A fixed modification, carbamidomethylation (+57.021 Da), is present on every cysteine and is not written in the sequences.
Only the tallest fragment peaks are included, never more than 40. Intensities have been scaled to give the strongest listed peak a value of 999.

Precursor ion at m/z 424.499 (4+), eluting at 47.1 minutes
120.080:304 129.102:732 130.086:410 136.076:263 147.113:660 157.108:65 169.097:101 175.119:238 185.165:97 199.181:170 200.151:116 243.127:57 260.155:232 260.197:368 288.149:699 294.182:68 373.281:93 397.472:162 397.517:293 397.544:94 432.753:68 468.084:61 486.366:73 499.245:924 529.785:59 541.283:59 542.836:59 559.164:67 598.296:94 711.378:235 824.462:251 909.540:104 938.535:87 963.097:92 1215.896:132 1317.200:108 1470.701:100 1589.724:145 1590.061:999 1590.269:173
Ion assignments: 147.113 is y1 +K; 260.197 is y2 +I; 373.281 is y3 +L; 486.366 is y4 +L; 288.149 is b2 +RM; 499.245 is b4 +PN; 541.283 is b9++; 129.102 is y1-H2O; 130.086 is y1-NH3; 260.155 is a2
Suggested sequence: RMPNITRPDQLLIK
Match confidence: almost certain, 99%
PTMs: none
Molecular formula: C74H131N23O20S
Calculated monoisotopic mass: 1693.9661 Da
Matched intensity: 47%
Bonds covered: 7 of 13
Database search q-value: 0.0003
From protein: Zinc binding dehydrogenase, putative (G4LZ82)
Protein's organism: Schistosoma mansoni
Order taken from the database: R1-M2, P3-N4, I5-D9

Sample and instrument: Taxon: Schistosoma mansoni. Sample details: material: esophageal fragment; time: adult, 45 days after mouse infection. Protein cleavage by trypsin.